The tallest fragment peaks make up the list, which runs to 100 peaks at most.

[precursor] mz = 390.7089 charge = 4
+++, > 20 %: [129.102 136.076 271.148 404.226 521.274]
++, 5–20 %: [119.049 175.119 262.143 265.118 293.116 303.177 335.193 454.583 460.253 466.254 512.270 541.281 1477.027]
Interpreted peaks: 175.119 (y(1) +R); 303.177 (y(3) +GA); 404.226 (y(4) +T); 541.281 (y(5) +H); 271.148 (y(5)++); 335.193 (y(6)++ +K); 262.143 (y(7)+++ +D); 521.274 (y(9)++ +KE); 466.254 (y(12)+++ +ELI); 293.116 (b(2) +YE); 512.270 (y(9)-H2O++); 265.118 (a(2)); 136.076 (immonium Y)
Match: YELIKEDKHTGAR - very high
Elemental formula: C68H110N20O22 | Monoisotopic mass: 1558.8104 Da | Error: -2.5 ppm | Intensity explained: 78% | Cleavages seen: 9 of 12 | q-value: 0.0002 | Source protein: Queuine tRNA-ribosyltransferase (tgt, A0A4P9CC77) | Measured neutral mass: 1558.806 Da | Order not shown by the fragments: K5-E6, G11-A12

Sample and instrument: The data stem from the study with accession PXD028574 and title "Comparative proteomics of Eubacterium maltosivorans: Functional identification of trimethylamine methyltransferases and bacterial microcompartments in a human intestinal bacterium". The specimen is from Eubacterium maltosivorans. Sample conditions: material: cells; medium: basal medium with 2.5 g/L peptone and 2.5 g/L yeast extract; time: late exponential phase. The enzyme used for digestion was trypsin. The instrument was Orbitrap Exploris 480, and the fragmentation method was HCD.